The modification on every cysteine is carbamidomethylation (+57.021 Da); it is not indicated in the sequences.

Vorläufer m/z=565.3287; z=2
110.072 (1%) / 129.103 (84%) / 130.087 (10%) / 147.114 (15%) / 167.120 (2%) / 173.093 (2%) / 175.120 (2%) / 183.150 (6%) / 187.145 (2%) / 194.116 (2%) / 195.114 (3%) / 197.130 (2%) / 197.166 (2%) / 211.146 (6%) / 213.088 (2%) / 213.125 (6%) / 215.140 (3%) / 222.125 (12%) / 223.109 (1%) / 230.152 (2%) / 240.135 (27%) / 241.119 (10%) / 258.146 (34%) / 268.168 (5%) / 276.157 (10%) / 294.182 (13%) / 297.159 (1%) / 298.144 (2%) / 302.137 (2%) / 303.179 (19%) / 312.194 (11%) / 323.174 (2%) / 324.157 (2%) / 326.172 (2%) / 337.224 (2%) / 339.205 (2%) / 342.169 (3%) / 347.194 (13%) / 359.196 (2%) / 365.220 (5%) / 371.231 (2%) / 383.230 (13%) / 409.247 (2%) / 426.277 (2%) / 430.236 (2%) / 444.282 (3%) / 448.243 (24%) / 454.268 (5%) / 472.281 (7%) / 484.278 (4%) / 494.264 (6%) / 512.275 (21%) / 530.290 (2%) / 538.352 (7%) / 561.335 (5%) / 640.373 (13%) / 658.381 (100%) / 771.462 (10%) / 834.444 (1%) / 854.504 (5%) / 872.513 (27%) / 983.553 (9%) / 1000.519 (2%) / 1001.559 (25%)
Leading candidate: KETIPLTAEK
P(correct): 0.99
Lower-ranked matches: -
Modified residues: none
Formula: C50H88N12O17
Calculated monoisotopic mass: 1128.6390 Da
Error: +3.4 ppm
Matched intensity: 83%
Bond coverage: 8 of 9
Protein: G1/S-specific cyclin-D1 (CCND1, P24385)
Location: 114-123
Species: Homo sapiens
Residues the ladder does not order: P5-L6
Marked peaks: 658.381 y6+, 129.103 y1-H2O+, 258.146 b2+, 872.513 y8+, 240.135 b2-H2O+, 1001.559 y9+, 448.243 y4+, 512.275 internal PLTAE, 147.114 y1+, 347.194 y3+, 294.182 internal TIP-H2O, 383.230 b7-H2O++, 640.373 y6-H2O+, 312.194 internal TIP, 130.087 y1-NH3+, 241.119 b2-NH3+, 771.462 y7+, 276.157 y2+, 983.553 b9+, 472.281 b4+, 183.150 internal IP-CO, 211.146 internal IP, 454.268 b4-H2O+, 854.504 b8+, 215.140 internal TI, 444.282 a4+, 342.169 b3-NH3+, 173.093 internal TA, 302.137 internal TAE, 359.196 b3+, 187.145 internal TI-CO, 430.236 y4-H2O+, 230.152 a2+, 197.130 internal TI-H2O

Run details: The origin of the sample is Homo sapiens. For these spectra the fragmentation method was HCD.